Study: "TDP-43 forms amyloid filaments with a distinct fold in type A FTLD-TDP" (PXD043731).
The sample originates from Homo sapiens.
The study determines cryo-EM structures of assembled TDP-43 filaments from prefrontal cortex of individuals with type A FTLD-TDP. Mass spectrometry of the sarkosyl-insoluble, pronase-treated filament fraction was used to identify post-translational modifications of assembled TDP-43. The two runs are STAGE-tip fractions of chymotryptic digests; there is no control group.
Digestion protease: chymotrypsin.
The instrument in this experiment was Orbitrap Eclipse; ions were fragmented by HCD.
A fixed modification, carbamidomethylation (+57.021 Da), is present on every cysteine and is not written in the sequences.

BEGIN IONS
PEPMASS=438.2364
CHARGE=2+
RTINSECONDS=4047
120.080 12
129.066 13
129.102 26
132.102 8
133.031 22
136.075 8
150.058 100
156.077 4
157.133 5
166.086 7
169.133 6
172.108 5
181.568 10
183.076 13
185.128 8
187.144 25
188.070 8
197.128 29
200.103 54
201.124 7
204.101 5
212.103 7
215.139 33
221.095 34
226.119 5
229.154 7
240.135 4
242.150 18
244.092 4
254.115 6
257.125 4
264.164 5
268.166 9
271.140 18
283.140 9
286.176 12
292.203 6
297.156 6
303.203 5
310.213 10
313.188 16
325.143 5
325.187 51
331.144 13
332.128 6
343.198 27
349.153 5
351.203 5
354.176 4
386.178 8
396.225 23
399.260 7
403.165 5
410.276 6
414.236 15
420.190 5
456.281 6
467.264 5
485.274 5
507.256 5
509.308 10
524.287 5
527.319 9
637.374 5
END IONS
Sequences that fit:
  GAITIAQAM 99%
Formula: C37H66N10O12S
Precursor mass error: +0.0 ppm
Explained intensity: 46%
Bond coverage: 7 of 8
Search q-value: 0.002
Precursor neutral mass: 874.458 Da
Peptide ends: one end was not made by the enzyme
Order not shown by the fragments: G1-A2
Interpreted peaks: y1 at 150.058 | y2 at 221.095 | y3 at 349.153 | y4 at 420.190 | b2 at 129.066 | b3 at 242.150 | b4 at 343.198 | b5 at 456.281 | b6 at 527.319 | y3-18 at 331.144 | y3-17 at 332.128 | y4-17 at 403.165 | b4-18 at 325.187 | b6-18 at 509.308 | internal AIT-18 at 268.166 | internal AQA at 271.140 | internal AIT at 286.176 | internal IAQ at 313.188 | internal AITI at 399.260 | internal TIAQ at 414.236